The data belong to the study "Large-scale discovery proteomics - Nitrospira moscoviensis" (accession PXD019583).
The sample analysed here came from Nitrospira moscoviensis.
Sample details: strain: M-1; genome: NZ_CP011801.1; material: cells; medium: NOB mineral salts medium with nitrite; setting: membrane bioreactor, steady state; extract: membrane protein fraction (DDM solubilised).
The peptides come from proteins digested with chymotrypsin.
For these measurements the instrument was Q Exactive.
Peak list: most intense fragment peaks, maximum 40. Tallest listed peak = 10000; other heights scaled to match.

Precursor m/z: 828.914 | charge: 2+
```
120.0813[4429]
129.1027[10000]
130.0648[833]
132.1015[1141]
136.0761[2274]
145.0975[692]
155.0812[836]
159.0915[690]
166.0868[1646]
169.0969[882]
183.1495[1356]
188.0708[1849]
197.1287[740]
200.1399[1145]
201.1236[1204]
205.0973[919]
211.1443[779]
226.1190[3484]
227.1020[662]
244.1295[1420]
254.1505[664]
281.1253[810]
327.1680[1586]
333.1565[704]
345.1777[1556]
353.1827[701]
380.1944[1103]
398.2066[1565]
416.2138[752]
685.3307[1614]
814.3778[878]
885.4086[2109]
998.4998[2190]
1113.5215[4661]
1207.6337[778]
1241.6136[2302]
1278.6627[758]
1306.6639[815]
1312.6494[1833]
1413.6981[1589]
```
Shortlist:
- GSVTAKDIAEGLAAQGF + a sodium ion in place of a proton (+21.982 Da) (site open) (90%)
Source protein: Large ribosomal subunit protein bL9 (rplI, A0A0K2G6G8) | Organism: Nitrospira moscoviensis | Neutral mass: 1655.813 Da
Peak labels:
166.0868 y(1)
814.3778 y(8)
885.4086 y(9)
998.4998 y(10)
1113.5215 y(11)
1241.6136 y(12)
1312.6494 y(13)
1413.6981 y(14)
244.1295 b(3)
345.1777 b(4)
416.2138 b(5)
1306.6639 b(14)
205.0973 y(2)-H2O
333.1565 y(3)-H2O
226.1190 b(3)-H2O
327.1680 b(4)-H2O
398.2066 b(5)-H2O
1278.6627 a(14)
200.1399 int(AK)
201.1236 int(VT)
120.0813 imm F